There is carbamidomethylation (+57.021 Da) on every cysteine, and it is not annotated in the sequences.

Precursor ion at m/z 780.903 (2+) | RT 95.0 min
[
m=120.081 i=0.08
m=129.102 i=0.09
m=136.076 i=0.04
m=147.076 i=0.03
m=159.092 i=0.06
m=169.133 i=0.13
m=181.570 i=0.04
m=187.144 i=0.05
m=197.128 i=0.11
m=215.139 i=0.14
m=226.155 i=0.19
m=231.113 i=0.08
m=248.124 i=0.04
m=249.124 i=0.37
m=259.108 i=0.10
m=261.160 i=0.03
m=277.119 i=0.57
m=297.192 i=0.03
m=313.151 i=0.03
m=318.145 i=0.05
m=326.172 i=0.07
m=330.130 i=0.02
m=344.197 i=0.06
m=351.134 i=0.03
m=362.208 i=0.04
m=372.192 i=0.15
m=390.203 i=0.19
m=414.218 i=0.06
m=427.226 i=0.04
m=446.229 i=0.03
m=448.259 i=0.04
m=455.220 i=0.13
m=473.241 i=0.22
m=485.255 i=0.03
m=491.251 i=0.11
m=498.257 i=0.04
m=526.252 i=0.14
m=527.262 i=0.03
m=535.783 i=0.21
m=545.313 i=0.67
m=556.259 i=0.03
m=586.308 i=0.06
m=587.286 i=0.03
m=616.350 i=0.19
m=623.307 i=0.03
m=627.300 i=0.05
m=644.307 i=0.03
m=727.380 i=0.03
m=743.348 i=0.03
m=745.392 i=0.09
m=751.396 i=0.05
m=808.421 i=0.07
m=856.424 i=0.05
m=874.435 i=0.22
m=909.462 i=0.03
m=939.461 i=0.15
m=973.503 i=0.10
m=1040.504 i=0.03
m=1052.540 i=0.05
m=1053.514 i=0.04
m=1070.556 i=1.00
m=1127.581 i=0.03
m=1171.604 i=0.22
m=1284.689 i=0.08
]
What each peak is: [(448.259, "y4"), (545.313, "y5"), (616.350, "y6"), (745.392, "y7"), (874.435, "y8"), (973.503, "y9"), (1070.556, "y10"), (535.783, "y10(2+)"), (1171.604, "y11"), (586.308, "y11(2+)"), (1284.689, "y12"), (277.119, "b2"), (390.203, "b3"), (491.251, "b4"), (727.380, "y7-H2O"), (856.424, "y8-H2O"), (1052.540, "y10-H2O"), (259.108, "b2-H2O"), (372.192, "b3-H2O"), (473.241, "b4-H2O"), (249.124, "a2"), (362.208, "a3"), (169.133, "internal PV-CO"), (187.144, "internal LT-CO"), (197.128, "internal PV"), (215.139, "internal LT"), (226.155, "internal PK"), (261.160, "internal FL"), (297.192, "internal APK"), (326.172, "internal PVE"), (330.130, "internal EEA"), (414.218, "internal PKGM"), (526.252, "internal PVEEA"), (623.307, "internal PVEEAP"), (120.081, "imm F")]
Best match: EFLTPVEEAPKGML, probability 99%
Mods: none | Chemical formula: C71H113N15O22S | Explained intensity: 81% | Bond coverage: 9 of 13 | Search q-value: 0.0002 | Precursor neutral mass: 1559.791 Da | Order not fixed by the main ion series: E1-F2, K11-L14

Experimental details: Taxon: Homo sapiens. The protease here was chymotrypsin. Fragmentation: HCD; instrument: Orbitrap Eclipse.